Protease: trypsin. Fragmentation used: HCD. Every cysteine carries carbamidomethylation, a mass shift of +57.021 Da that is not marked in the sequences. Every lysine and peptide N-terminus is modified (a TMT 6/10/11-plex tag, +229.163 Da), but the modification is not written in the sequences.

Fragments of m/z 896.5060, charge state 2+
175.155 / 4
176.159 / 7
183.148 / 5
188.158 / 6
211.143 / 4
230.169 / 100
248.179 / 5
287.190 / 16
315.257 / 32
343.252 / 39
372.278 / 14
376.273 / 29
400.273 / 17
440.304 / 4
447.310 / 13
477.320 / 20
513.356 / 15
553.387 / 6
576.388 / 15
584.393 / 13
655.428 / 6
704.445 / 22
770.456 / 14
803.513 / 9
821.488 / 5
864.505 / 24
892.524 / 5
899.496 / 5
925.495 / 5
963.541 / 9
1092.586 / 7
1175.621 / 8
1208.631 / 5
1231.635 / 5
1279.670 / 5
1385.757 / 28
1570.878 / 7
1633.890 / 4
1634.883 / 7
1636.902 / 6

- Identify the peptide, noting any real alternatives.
  * LPLM[Oxidation]ECVQVTK (prob. 0.99)

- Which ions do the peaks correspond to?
  376.27 → y1 +K
477.32 → y2 +T
576.39 → y3 +V
704.45 → y4 +Q
803.51 → y5 +V
963.54 → y6 +C
1092.59 → y7 +E
343.25 → b1 +L
440.30 → b2 +P
553.39 → b3 +L
1175.62 → y8-64
1385.76 → y10-64
925.50 → b6-64
315.26 → a1
864.51 → prec-64^2
230.17 → intact tag